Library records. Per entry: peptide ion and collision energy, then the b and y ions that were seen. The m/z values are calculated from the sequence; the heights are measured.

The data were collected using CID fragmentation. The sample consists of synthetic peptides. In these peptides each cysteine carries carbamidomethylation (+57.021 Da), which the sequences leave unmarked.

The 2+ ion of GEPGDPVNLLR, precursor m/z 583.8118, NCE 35
456.173	2	b_5
490.780	100	y_9²⁺
711.451	8	y_6
980.552	3	y_9

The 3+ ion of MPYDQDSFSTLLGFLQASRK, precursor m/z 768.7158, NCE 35
390.246	3	y_3
392.164	9	b_3
425.251	3	y_7²⁺
453.761	5	y_8²⁺
461.283	5	y_4
507.191	6	b_4
510.303	4	y_9²⁺
566.846	1	y_10²⁺
589.342	12	y_5
617.369	5	y_11²⁺
635.249	19	b_5
660.885	18	y_12²⁺
702.426	15	y_6
734.420	8	y_13²⁺
750.276	100	b_6
777.936	18	y_14²⁺
835.449	28	y_15²⁺
837.308	6	b_7
849.494	6	y_7
899.478	36	y_16²⁺
906.516	22	y_8
956.992	50	y_17²⁺
984.377	5	b_8
1019.600	9	y_9
1038.523	76	y_18²⁺
1071.409	4	b_9
1079.517	5	b_19²⁺
1087.050	62	y_19²⁺
1132.684	1	y_10
1172.456	3	b_10
1285.541	4	b_11

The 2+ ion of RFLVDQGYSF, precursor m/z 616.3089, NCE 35
253.118	52	y_2
304.177	2	b_2
408.722	1	b_7²⁺
416.182	4	y_3
417.261	10	b_3
473.203	6	y_4
490.253	10	b_8²⁺
516.329	44	b_4
533.769	72	b_9²⁺
601.262	12	y_5
631.356	17	b_5
716.289	23	y_6
759.415	20	b_6
815.357	6	y_7
816.436	15	b_7
928.441	2	y_8
979.500	100	b_8
1066.532	24	b_9